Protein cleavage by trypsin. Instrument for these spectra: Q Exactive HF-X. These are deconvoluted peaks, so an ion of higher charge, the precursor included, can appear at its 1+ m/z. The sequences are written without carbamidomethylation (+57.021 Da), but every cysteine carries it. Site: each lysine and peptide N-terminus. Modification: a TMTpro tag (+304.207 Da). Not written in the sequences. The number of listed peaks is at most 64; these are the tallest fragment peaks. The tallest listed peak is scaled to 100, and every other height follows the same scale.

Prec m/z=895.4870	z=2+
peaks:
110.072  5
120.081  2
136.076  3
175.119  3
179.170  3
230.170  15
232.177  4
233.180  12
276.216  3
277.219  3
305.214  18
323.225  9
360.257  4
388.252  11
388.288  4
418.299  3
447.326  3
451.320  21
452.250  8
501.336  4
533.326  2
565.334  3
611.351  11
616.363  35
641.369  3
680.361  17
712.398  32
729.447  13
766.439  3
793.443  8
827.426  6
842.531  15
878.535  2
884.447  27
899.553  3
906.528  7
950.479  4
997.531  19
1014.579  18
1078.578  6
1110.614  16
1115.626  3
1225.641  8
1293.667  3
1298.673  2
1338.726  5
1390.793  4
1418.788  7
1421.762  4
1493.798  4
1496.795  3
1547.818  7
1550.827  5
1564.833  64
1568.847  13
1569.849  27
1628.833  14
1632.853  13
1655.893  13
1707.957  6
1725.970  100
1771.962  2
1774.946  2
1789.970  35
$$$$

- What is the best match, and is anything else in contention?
  1) M[Oxidation]LDILGDTCK, probability 0.99

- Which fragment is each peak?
  * 1789.970 = parent
* 616.363 = b3-64
* 712.398 = y3
* 884.447 = y5
* 451.320 = y1
* 997.531 = y6
* 1014.579 = b7-64
* 305.214 = tag ion
* 680.361 = b3
* 1110.614 = y7
* 842.531 = b5-64
* 729.447 = b4-64
* 611.351 = y2
* 1225.641 = y8
* 452.250 = b1
* 793.443 = b4
* 906.528 = b5
* 1078.578 = b7
* 827.426 = y4
* 1338.726 = y9
* 501.336 = b2-64
* 899.553 = b6-64
* 1115.626 = b8-64
* 565.334 = b2
* 878.535 = a5

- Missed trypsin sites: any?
  There are none.

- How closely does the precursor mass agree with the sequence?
  -0.9 ppm, based on a calculated m/z of 895.4878.